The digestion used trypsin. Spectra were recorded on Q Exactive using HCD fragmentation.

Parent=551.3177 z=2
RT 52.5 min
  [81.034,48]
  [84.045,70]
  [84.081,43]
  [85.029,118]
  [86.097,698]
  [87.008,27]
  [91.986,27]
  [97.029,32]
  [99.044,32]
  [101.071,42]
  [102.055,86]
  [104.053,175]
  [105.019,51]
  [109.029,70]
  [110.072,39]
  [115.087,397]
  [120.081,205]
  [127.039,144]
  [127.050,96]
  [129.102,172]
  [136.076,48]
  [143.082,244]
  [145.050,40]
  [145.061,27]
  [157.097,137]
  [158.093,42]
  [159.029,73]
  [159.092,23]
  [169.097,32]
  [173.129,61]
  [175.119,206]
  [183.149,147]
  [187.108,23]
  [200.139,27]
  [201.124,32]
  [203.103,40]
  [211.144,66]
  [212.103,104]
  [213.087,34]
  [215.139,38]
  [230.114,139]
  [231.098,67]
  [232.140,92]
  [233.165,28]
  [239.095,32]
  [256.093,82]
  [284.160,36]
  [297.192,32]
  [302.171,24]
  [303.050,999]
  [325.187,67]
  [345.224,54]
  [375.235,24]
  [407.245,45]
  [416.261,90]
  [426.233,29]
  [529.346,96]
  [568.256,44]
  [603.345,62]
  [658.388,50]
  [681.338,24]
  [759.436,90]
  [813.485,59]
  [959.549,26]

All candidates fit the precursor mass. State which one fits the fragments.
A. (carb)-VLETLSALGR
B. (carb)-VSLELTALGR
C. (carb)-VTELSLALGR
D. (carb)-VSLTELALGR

Choose D, (carb)-VSLTELALGR.

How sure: 0.85
Peaks accounted for: Imm-E-H2O (84.045) | Imm-L/I (86.097) | Imm-E (102.055) | a1+ (115.087) | b1+ (143.082) | y1-NH3+ (158.093) | y1+ (175.119) | b2-H2O+ (212.103) | b2+ (230.114) | y2+ (232.140) | internal-SLT-H2O (284.160) | internal-SLT (302.171) | b3-H2O+ (325.187) | y3+ (345.224) | y4+ (416.261) | b4-H2O+ (426.233) | y5+ (529.346) | y6+ (658.388) | y7+ (759.436) | y9+ (959.549)